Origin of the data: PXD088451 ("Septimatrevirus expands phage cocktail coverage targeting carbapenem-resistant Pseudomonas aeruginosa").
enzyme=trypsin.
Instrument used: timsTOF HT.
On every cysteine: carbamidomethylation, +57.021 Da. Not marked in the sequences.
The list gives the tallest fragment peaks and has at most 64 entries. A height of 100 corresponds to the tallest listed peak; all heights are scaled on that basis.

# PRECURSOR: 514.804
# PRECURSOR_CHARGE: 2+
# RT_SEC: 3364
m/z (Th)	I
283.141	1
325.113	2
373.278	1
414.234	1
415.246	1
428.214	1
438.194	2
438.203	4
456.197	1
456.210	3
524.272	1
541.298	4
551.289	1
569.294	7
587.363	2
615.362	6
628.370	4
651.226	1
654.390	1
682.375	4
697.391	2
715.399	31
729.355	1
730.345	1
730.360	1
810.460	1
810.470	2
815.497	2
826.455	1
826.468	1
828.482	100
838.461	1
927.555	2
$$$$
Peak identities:
  373.278 y3 +IIK
  628.370 y6 +N[-17.0265]GT
  715.399 y7 +S
  828.482 y8 +L
  927.555 y9 +V
  697.391 y7-H2O
  810.470 y8-H2O
Rank 1: TVLSN[-17.0265]GTIIK [favoured, 70%]